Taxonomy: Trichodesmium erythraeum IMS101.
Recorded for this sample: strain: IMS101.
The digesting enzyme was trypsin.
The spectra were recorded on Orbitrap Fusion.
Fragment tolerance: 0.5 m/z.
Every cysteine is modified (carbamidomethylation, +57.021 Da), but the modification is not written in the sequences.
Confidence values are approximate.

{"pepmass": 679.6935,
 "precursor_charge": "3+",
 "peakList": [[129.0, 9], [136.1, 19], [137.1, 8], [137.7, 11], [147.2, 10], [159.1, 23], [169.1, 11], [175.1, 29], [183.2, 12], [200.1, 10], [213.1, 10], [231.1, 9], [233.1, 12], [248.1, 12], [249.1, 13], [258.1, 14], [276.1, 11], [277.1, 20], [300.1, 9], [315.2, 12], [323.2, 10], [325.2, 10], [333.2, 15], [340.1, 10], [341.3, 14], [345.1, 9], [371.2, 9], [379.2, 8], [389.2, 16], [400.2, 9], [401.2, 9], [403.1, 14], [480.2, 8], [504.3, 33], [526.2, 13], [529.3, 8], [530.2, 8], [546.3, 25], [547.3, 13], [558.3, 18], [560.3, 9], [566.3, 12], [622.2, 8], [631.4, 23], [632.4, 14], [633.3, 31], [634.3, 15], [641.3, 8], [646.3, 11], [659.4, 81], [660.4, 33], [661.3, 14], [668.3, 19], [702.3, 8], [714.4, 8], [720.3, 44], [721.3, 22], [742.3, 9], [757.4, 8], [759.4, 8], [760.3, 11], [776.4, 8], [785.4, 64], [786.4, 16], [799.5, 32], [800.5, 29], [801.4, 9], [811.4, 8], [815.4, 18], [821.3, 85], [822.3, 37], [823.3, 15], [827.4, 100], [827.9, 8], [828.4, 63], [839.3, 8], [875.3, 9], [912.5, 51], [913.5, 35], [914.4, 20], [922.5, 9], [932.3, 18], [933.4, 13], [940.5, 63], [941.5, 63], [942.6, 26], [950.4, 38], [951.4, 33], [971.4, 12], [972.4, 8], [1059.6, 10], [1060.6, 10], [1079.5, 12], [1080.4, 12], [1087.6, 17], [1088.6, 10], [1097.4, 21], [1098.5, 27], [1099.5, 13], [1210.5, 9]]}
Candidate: RLEFIPALFETSETLDR
Reliability: confident, 99%
Modified residues: none | Calculated monoisotopic mass: 2036.0579 Da | Cleavages seen: 12 of 16 | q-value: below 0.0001 | Species: Trichodesmium erythraeum | Precursor neutral mass: 2036.059 Da | Order not shown by the fragments: R1-E3, I5-P6, L15-D16
Explained peaks: {"827.4": "b7", "821.3": "y7", "659.4": "b5 or b11++", "940.5": "b8", "720.3": "y6", "950.4": "y8", "822.3": "y7 isotope", "504.3": "y4", "799.5": "a7", "633.3": "y5", "175.1": "y1", "546.3": "b4", "631.4": "a5", "721.3": "y6 isotope", "1097.4": "y9", "1087.6": "b9", "634.3": "y5 isotope", "403.1": "y3", "200.1": "b3++", "1088.6": "b9 isotope", "371.2": "a3", "1210.5": "y10", "641.3": "y11++ or b5-H2O", "702.3": "y6-H2O", "529.3": "b4-NH3", "379.2": "b6++"}